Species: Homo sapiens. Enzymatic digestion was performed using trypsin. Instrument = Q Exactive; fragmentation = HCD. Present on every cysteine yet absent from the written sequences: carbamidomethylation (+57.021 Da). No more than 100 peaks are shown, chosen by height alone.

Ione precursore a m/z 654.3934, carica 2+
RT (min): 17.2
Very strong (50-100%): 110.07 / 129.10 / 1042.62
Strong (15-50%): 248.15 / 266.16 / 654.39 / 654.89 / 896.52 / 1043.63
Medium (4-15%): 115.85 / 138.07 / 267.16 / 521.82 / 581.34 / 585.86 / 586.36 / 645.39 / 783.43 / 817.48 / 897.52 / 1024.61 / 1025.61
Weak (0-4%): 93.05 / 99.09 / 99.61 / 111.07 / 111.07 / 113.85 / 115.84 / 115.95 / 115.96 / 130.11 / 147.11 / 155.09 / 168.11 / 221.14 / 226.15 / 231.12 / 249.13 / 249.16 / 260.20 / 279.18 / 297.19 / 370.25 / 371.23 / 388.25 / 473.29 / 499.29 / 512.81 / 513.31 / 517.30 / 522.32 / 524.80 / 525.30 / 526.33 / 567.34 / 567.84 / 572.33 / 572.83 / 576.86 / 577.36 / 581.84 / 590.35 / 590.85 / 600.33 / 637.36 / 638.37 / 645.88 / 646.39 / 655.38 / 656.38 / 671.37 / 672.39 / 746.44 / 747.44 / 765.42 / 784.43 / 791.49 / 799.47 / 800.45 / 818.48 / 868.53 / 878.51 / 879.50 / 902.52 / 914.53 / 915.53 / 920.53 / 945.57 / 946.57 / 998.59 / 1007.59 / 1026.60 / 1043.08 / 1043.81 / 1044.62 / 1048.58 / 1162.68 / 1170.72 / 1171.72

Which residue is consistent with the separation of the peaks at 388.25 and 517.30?
The two peaks differ by 129.05; this matches glutamate (E), residue mass 129.04.

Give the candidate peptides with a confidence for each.
HKPKATKEQLK 0.99

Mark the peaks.
110.07,imm(H)
111.07,imm(H) 13C
129.10,y1-H2O+
130.11,y1-H2O+ 13C
147.11,y1+
226.15,internal KP
248.15,b2-H2O+
249.13,b2-NH3+
249.16,b2-H2O+ 13C
260.20,y2+
266.16,b2+
267.16,b2+ 13C
297.19,internal PKA
370.25,y3-H2O+
371.23,y3-NH3+
388.25,y3+
473.29,y8++
499.29,y4-H2O+
512.81,y9-H2O++
513.31,y9-H2O++ 13C
517.30,y4+
521.82,y9++
522.32,y9++ 13C
524.80,b9++
525.30,b9++ 13C
526.33,internal PKATK
572.33,b10-H2O++
572.83,b10-NH3++
576.86,y10-H2O++
577.36,y10-H2O++ 13C
581.34,b10++
581.84,b10++ 13C
585.86,y10++
586.36,y10++ 13C
645.39,y5+
654.39,p++
654.89,p++ 13C
655.38,internal PKATKE
656.38,internal PKATKE 13C
746.44,y6+
747.44,y6+ 13C
791.49,b7+
799.47,y7-H2O+
800.45,y7-NH3+
817.48,y7+
818.48,y7+ 13C
902.52,b8-H2O+
920.53,b8+
945.57,y8+
946.57,y8+ 13C
1024.61,y9-H2O+
1025.61,y9-H2O+ 13C
1042.62,y9+
1043.63,y9+ 13C
1044.62,y9+ 13C2
1048.58,b9+
1170.72,y10+
1171.72,y10+ 13C

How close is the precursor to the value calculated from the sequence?
Calculated m/z 654.3933 implies an error of +0.1 ppm.

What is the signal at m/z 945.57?
At m/z 945.57: y8+, corresponding to the last 8 residues (KATKEQLK), charge 1+.

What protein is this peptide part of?
Albumin (ALB, P02768), residues 559 to 569.